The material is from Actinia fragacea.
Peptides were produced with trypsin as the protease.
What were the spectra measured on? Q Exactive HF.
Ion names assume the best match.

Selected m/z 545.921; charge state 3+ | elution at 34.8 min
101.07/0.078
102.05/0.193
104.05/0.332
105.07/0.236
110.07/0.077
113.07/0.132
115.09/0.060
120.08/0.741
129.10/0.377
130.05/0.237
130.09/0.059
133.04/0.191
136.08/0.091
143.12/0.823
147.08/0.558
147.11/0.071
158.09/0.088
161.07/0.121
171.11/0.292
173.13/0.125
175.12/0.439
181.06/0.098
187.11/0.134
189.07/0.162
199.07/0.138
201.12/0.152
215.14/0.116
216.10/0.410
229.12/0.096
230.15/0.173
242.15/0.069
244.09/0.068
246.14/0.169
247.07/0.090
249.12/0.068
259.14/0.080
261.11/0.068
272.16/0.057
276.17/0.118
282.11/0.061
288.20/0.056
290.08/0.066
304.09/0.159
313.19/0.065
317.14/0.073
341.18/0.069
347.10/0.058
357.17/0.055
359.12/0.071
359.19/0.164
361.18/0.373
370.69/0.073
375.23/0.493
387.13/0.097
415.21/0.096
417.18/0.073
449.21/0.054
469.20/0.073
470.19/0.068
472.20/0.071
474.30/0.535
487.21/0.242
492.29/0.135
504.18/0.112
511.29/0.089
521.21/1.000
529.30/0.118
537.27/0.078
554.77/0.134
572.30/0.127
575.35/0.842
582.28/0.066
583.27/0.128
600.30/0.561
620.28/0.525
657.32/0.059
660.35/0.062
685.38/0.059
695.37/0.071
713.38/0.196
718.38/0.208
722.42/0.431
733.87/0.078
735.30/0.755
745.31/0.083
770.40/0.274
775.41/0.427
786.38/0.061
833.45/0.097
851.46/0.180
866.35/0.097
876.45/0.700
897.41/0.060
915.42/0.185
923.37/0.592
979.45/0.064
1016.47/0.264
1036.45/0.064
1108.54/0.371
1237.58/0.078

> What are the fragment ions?
- y1, 175.12
- y3, 361.18
- y4, 521.21
- y4²⁺, 261.11
- y5, 620.28
- y6, 735.30
- y7, 866.35
- y8, 923.37
- y9, 1036.45
- b4, 487.21
- b5, 600.30
- b6, 713.38
- b7, 770.40
- b9, 1016.47
- y1-NH3, 158.09
- y4-NH3, 504.18
- b4-H2O, 469.20
- b4-NH3, 470.19
- b5-H2O, 582.28
- b5-NH3, 583.27
- b6-H2O, 695.37
- a5, 572.30
- a6, 685.38
- int. GMD, 304.09
- int. C[+57.0215]GE, 347.10
- int. NEI, 357.17
- int. DNE, 359.12
- int. IGMD, 417.18
- int. DNEI, 472.20
- E immonium, 102.05
- M immonium, 104.05
- C(cam) immonium, 133.04

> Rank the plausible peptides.
* KDNEIIGMDVC[+57.0215]GER	almost certain, 99%

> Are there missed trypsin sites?
1, on the C-terminal side of K1.